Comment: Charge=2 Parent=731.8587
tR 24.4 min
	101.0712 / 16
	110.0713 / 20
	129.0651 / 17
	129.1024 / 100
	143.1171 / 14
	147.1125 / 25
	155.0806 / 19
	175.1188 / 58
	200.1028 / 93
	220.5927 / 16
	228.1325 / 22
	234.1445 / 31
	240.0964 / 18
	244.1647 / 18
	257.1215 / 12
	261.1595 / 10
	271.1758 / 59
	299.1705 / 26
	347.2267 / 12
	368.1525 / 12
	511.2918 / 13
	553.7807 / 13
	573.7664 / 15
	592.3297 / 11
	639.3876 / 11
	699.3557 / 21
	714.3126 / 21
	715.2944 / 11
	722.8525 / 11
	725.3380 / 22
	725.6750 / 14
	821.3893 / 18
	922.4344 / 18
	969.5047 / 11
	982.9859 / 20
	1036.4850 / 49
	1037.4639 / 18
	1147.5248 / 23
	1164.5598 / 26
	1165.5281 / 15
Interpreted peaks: 101.07 -> a2, 129.07 -> b2, 129.10 -> y1-18, 147.11 -> y1, 200.10 -> b3, 228.13 -> VQ internal, 234.14 -> y2, 271.18 -> a4, 299.17 -> b4, 347.23 -> y3, 573.77 -> y11-18^2+, 592.33 -> y6, 722.85 -> prec-18^2+, 821.39 -> y8, 922.43 -> y9, 1036.49 -> y10, 1147.52 -> y11-17, 1164.56 -> y11
Peptide call: AGAVQNTNDSSALSK [99%]
Chemical formula: C58H99N19O25
Precursor error: -2.1 ppm
Explained intensity: 60%
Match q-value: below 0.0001
Protein match: tRNA wybutosine-synthesizing protein 4 (LCMT2, O60294)
Order not shown by the fragments: A1-G2, N8-D9, S10-A12

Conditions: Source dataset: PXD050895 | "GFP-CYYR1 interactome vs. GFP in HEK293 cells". Taxon: Homo sapiens. Experimental condition: strain: HEK293; material: cell lysate; extract: GFP-Trap affinity pull-down. The digesting enzyme was trypsin. Acquisition details: instrument Q Exactive HF-X, fragmentation HCD.